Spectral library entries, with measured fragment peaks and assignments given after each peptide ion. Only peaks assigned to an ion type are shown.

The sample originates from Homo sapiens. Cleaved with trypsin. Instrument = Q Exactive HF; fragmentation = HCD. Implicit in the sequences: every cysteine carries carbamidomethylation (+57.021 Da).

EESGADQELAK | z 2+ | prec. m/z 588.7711
101.072 / 20 immonium Q; 102.056 / 42 a1; 129.103 / 40 y1-H2O; 130.087 / 36 y1-NH3; 147.113 / 55 y1;
201.124 / 29 y2-NH3; 216.099 / 25 SGA internal; 218.150 / 63 y2; 231.098 / 72 a2; 241.081 / 82 b2-H2O;
244.094 / 27 GAD internal; 259.092 / 36 b2; 328.116 / 31 b3-H2O; 331.124 / 17 SGAD internal; 331.236 / 20 y3;
385.137 / 42 b4-H2O; 703.362 / 100 y6; 774.396 / 44 y7; 831.419 / 67 y8; 918.453 / 87 y9
Conf.: 0.99

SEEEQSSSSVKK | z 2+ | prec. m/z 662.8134
102.055 / 18 immonium E; 129.103 / 40 y1-H2O; 130.086 / 16 y1-NH3; 147.113 / 42 y1; 189.087 / 100 a2;
217.083 / 100 b2; 259.092 / 24 EE internal; 275.208 / 28 y2; 346.124 / 63 b3; 475.165 / 19 b4;
481.252 / 19 y9-H2O++; 545.771 / 40 y10-H2O++; 554.775 / 42 y10++; 619.289 / 23 y11++; 635.375 / 28 y6;
722.398 / 66 y7; 833.439 / 32 y8-NH3; 850.461 / 49 y8; 979.493 / 56 y9; 1108.542 / 39 y10
Conf.: 0.99

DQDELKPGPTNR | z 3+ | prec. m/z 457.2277
101.071 / 4 immonium Q; 175.119 / 16 y1; 226.083 / 7 b2-H2O; 227.066 / 17 b2-NH3; 244.094 / 21 b2;
244.132 / 16 y4++; 321.172 / 31 y6++; 342.094 / 5 b3-NH3; 385.220 / 24 y7++; 390.209 / 4 y3;
441.765 / 4 y8++; 487.260 / 10 y4; 497.278 / 9 y9-H2O++; 563.798 / 16 y10++; 619.307 / 5 y11-NH3++;
624.308 / 6 y6-NH3; 641.337 / 100 y6; 769.430 / 6 y7
Conf.: 0.99